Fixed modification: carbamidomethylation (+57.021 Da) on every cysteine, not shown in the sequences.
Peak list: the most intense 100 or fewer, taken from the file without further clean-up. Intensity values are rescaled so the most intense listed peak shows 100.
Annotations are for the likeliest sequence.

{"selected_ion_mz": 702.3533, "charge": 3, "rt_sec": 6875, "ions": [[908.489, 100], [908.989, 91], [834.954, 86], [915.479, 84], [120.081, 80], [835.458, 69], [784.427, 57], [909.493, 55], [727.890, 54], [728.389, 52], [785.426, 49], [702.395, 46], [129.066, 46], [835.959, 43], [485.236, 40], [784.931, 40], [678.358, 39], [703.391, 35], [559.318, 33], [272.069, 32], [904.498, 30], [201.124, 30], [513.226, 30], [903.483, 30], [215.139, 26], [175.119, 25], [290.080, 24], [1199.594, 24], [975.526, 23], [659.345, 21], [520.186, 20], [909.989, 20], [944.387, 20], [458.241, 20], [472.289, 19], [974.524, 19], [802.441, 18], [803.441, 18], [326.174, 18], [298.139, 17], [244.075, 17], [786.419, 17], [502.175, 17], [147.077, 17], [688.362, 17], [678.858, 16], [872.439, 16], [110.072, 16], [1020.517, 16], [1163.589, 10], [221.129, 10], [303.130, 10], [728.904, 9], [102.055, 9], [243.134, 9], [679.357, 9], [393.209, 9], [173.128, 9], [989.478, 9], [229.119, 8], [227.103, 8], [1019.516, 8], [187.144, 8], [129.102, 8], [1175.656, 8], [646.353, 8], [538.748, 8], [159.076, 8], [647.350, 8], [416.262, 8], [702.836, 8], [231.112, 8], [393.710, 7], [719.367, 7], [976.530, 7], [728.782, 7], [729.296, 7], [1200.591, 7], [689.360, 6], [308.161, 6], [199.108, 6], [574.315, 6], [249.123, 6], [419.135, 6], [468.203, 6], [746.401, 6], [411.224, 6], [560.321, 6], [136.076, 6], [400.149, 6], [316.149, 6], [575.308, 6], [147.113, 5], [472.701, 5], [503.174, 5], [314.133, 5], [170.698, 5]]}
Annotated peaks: y1 +R at 175.12; y3 +LQ at 416.26; y5 +NE at 659.35; y10 at 1199.59; y11^2 +R at 678.36; y12^2 +V at 727.89; y13^2 +L at 784.43; y14^2 +T at 834.95; y15^2 +F at 908.49; b2 +EC at 290.08; b2-H2O at 272.07; b3-H2O at 419.14; b4-H2O at 520.19; a1 at 102.06; internal TL-CO at 187.14; internal TL at 215.14; internal FT-CO at 221.13; internal FT-H2O at 231.11; internal EL at 243.13; internal FT at 249.12; internal NELQ at 485.24; imm F at 120.08; y11^2 iso1 at 678.86; y11^2 iso2 at 679.36; y12^2 iso1 at 728.39; y13^2 iso1 at 784.93; y13^2 iso2 at 785.43; y14^2 iso1 at 835.46; y14^2 iso2 at 835.96; y15^2 iso1 at 908.99; y15^2 iso2 at 909.49; y15^2 iso3 at 909.99; y10 iso1 at 1200.59
What it could be:
- ECFTLVRPLNSENELQR (prob. 0.99)
Mods: only the fixed ones; Elemental formula: C89H145N27O30S; Theoretical neutral mass: 2104.0371 Da; Explained intensity: 55%; Neutral mass: 2104.038 Da; Order not shown by the fragments: E1-C2, P8-E12, N13-E14, L15-Q16

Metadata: For digestion, trypsin was used. Spectrometer: Q Exactive.